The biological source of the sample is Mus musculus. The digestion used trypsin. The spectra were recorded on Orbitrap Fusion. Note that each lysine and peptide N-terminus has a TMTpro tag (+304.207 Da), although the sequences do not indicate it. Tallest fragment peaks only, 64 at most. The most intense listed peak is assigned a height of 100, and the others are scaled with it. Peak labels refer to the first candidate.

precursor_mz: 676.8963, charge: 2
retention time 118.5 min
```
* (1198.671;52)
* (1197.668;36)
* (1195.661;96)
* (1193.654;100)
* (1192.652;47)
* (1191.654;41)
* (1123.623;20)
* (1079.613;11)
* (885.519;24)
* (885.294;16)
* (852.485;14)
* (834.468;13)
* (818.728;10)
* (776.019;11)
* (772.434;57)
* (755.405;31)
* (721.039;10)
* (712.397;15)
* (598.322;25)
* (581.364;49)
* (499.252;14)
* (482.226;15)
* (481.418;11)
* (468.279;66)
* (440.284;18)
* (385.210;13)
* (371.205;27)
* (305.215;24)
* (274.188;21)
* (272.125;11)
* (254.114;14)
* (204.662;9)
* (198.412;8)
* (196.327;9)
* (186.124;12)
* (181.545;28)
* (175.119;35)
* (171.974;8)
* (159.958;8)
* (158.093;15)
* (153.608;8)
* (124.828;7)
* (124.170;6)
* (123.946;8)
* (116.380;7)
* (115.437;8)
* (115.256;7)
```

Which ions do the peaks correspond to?
468.28 b1
772.43 y7
581.36 b2
175.12 y1
755.41 y7-NH3
371.21 y3-NH3
598.32 internal PSSLNV
305.22 whole tag
885.52 y8
274.19 y2
440.28 a1
158.09 y1-NH3
254.11 internal PSS-H2O
499.25 internal PSSLN
852.49 b5
385.21 internal IPSS
834.47 b5-H2O
1079.61 b7
272.13 internal PSS

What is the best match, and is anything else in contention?
YIPSSLNVR, probability 98%

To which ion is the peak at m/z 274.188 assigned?
The signal at m/z 274.188 corresponds to y2, namely the last 2 residues (VR), charge 1+.